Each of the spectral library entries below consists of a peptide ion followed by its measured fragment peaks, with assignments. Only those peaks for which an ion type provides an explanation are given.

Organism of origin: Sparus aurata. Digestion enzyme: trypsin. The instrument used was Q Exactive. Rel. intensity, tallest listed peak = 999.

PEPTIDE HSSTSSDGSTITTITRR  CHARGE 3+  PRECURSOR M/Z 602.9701
{175.12, 347} (y1)
{197.10, 156} (a2)
{207.09, 123} (b2-H2O)
{225.10, 665} (b2)
{415.24, 50} (y3-NH3)
{553.32, 576} (y10++)
{596.96, 187} (p-H2O+++)
{597.30, 666} (p-NH3+++)
{610.84, 64} (y11++)
{629.37, 98} (y5-NH3)
{654.35, 94} (y12++)
{697.86, 104} (y13++)
{698.36, 128} (y13++ isotope)
{702.27, 54} (b7)
{730.42, 219} (y6-NH3)
{747.44, 95} (y6)
{748.39, 125} (y14++)
{748.89, 163} (y14++ isotope)
{782.90, 98} (y15-H2O++)
{783.40, 159} (y15-H2O++ isotope)
{791.90, 466} (y15++)
{792.41, 844} (y15++ isotope)
{826.41, 80} (y16-H2O++)
{835.42, 670} (y16++)
{835.92, 999} (y16++ isotope)
{843.51, 48} (y7-NH3)
{929.37, 52} (b10-H2O)
Conf.: secure, 99%